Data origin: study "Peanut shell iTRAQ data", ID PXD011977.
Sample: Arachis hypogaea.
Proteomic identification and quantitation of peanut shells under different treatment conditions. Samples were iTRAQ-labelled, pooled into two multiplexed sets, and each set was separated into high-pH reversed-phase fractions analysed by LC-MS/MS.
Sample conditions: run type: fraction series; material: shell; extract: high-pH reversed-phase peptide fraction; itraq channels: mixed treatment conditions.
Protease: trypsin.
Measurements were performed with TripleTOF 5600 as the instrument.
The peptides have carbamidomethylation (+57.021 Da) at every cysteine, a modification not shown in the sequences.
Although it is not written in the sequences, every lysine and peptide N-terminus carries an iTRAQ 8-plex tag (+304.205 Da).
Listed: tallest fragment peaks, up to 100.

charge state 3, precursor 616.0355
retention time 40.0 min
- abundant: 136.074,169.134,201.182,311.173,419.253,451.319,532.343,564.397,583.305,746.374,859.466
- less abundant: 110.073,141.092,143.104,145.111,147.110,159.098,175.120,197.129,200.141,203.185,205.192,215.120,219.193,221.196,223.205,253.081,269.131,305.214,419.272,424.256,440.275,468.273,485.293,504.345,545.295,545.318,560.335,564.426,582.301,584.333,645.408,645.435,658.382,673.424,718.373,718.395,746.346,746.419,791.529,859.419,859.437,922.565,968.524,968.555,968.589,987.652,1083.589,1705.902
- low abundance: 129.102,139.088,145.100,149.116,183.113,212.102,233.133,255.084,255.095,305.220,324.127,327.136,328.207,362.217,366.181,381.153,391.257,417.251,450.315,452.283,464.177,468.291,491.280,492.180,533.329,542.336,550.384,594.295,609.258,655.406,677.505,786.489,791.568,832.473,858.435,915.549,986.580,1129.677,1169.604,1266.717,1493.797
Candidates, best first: {"YDYIPVNLLK": "high, 99%"}
Chemical formula: C74[13C]14H140N18[15N]2O22; Calculated mass: 1845.0861 Da; Precursor error: -0.8 ppm; Explained intensity: 38%; Bond coverage: 8 of 9; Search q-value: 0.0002; Protein match: glutathione transferase (Ahy_B01g056246, A0A445AYF7); Precursor neutral mass: 1845.085 Da; Stretches of unproven order: P5-V6
Fragment annotation: b2 (583.305) | b3 (746.374) | y1 (451.319) | y2 (564.397) | internal PVN (311.173) | Y immonium (136.074) | b4 (859.437) | intact tag (305.214) | a3 (718.373) | b1 (468.273) | a1 (440.275) | internal IPVN (424.256) | y4 (791.529) | y6 (987.652) | b7 (1169.604)